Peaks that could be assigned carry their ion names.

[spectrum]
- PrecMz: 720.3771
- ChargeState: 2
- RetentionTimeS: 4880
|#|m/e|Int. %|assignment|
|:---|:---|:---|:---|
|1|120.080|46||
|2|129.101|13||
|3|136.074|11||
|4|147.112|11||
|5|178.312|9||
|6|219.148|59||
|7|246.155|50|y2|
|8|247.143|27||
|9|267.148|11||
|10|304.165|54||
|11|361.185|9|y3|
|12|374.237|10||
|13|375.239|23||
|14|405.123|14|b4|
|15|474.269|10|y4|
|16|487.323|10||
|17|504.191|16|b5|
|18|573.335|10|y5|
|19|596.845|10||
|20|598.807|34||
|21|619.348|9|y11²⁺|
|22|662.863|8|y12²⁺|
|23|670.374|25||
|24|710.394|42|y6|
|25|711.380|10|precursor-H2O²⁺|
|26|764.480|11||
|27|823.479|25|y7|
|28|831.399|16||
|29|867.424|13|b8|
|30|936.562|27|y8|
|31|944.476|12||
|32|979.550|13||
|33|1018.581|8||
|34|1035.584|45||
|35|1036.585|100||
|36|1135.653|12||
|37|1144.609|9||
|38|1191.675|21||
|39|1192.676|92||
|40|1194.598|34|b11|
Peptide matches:
1) DSSDVLLHVLDAR, probability 99%
Molecular formula: C61H102N18O22 | Monoisotopic mass: 1438.7416 Da | Bond coverage: 10 of 12 | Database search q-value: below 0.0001 | Observed mass: 1438.740 Da | Specificity: one end was not made by the enzyme | Residues whose order the peaks leave open: S3-D4, A12-R13

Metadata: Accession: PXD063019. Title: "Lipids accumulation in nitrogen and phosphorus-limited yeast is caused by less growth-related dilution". Species listed for the study: Yarrowia lipolytica and Rhodotorula toruloides. Sample details: strain: IFO0880; material: cells; method: label-free data-dependent acquisition, Orbitrap Fusion Lumos. The sample was digested using trypsin. Ions fragmented via HCD.